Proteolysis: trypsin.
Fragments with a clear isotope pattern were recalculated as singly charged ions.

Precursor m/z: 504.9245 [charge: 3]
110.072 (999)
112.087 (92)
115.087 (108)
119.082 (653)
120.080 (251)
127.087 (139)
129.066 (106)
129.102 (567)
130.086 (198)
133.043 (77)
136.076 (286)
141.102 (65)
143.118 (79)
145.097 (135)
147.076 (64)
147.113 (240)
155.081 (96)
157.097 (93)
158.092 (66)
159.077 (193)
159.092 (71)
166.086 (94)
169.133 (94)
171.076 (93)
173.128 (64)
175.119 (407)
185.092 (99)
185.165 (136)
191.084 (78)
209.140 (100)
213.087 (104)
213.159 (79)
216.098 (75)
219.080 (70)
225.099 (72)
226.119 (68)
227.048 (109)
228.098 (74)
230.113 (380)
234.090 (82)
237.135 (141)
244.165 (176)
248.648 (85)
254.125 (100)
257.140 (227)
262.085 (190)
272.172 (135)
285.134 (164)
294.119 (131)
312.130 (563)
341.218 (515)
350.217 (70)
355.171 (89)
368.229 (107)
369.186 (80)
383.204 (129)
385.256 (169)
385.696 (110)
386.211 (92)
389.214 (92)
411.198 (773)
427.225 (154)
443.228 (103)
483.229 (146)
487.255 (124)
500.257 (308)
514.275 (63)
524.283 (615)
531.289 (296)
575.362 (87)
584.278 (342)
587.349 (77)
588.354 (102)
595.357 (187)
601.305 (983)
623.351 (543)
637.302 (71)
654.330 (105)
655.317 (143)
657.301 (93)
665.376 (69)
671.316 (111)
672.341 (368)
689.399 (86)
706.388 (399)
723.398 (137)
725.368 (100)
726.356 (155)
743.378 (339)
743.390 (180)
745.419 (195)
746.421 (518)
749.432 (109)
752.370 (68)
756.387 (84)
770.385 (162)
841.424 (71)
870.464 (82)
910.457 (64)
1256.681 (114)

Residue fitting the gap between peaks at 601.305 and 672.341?
Subtraction gives 71.036, which matches the residue mass of alanine (A) (71.037).

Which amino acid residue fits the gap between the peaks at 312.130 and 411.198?
Difference 99.068, in line with valine (V) (residue mass 99.068).

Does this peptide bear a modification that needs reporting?
The answer is yes: oxidation on M7.

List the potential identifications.
- SSHVIVM[+15.9949]AATNRPN - very high

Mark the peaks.
immonium H = 110.072 | y(5) = 601.305 | b(4) = 411.198 | b(5) = 524.283 | b(3) = 312.130 | b(6) = 623.351 | b(7)-64 = 706.388 | y(2) = 230.113 | y(6) = 672.341 | y(5)-17 = 584.278 | y(7) = 743.378 | y(4) = 500.257 | a(6) = 595.357 | b(7) = 770.385 | y(7)-17 = 726.356 | y(4)-17 = 483.229 | y(6)-17 = 655.317 | int. HV = 237.135 | int. VI-28 = 185.165 | b(3)-18 = 294.119 | a(4) = 383.204 | b(7)(2+) = 385.696 | y(6)-18 = 654.330 | y(2)-17 = 213.087 | y(7)-18 = 725.368 | int. HV-28 = 209.140 | immonium R-17 = 112.087 | y(3) = 386.211 | y(3)-17 = 369.186 | int. VI = 213.159 | int. M[+15.9949]A-28 = 191.084 | int. TN = 216.098 | int. SH = 225.099 | b(8) = 841.424 | int. HVI = 350.217 | int. M[+15.9949]A = 219.080 | b(7)-18 = 752.370 | a(2) = 147.076

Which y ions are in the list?
y2, y3, y4, y5, y6 and y7.

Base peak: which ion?
Assignment for m/z 110.072: immonium H, i.e. the immonium ion of histidine.